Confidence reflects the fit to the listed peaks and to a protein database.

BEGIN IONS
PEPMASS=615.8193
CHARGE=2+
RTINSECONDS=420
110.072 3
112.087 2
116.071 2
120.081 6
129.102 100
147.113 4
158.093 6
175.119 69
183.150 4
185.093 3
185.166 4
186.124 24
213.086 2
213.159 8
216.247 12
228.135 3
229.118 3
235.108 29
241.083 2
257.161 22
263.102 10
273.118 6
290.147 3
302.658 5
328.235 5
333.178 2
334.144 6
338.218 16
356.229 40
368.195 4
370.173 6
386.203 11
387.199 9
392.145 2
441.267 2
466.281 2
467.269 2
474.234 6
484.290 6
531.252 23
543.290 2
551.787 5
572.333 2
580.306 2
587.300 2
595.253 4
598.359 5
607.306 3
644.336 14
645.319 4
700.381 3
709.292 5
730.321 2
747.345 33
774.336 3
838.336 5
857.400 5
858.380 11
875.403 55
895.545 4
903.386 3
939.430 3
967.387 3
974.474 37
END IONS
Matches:
#1 AGKVQCLGSPDR - almost certain, 99%
PTMs: none
Mass error: +4.4 ppm
Intensity explained: 62%
From protein: V-type proton ATPase catalytic subunit A (LOC100842214, I1GVU2)
Residues: 390-401
Residues the ladder does not order: A1-G2
Marked peaks: imm. R-NH3 at 112.087, y1-NH3 at 158.093, y1 at 175.119, internal-SP at 185.093, internal-GK at 186.124, internal-PD at 213.086, internal-VQ at 228.135, b3 at 257.161, y2-NH3 at 273.118, y2 at 290.147, a4 at 328.235, b4-H2O at 338.218, b4 at 356.229, y3-NH3 at 370.173, y3 at 387.199, b5-H2O at 466.281, y4 at 474.234, b5 at 484.290, y5 at 531.252, y10^2 at 551.787, b6 at 587.300, precursor-NH3^2 at 607.306, y6 at 644.336, b7 at 700.381, y7-NH3 at 730.321, y7 at 747.345, y8-H2O at 857.400, y8-NH3 at 858.380, y8 at 875.403, y9 at 974.474

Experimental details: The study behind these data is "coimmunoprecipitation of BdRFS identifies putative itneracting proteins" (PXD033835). Sampled organism(s): Brachypodium distachyon. Sample conditions: material: leaf; health: healthy; extract: co-immunoprecipitation eluate, in-gel trypsin digest. Protease used: trypsin. Note that the data were acquired on Q Exactive HF with HCD fragmentation.